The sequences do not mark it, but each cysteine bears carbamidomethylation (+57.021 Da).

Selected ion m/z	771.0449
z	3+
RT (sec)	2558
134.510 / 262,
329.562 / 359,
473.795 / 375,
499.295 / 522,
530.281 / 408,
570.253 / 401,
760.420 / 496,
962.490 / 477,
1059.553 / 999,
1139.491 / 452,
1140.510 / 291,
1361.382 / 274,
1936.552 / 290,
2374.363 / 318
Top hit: IGHALSDENSDLPAMGQDSLLK (60%)
Measured neutral mass: 2310.113 Da
Identified fragments: 760.42: y7; 962.49: y9; 1059.55: y10; 530.28: y10 2+; 1139.49: b11; 570.25: b11 2+

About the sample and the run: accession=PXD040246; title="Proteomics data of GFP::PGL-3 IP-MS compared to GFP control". The sample material stems from Caenorhabditis elegans. Sample conditions: material: embryos; treatment: heat stress (26 °C); extract: GFP-Trap immunoprecipitation. Enzyme used for proteolysis: trypsin. Note that the data were acquired on Orbitrap Exploris 480 with HCD fragmentation.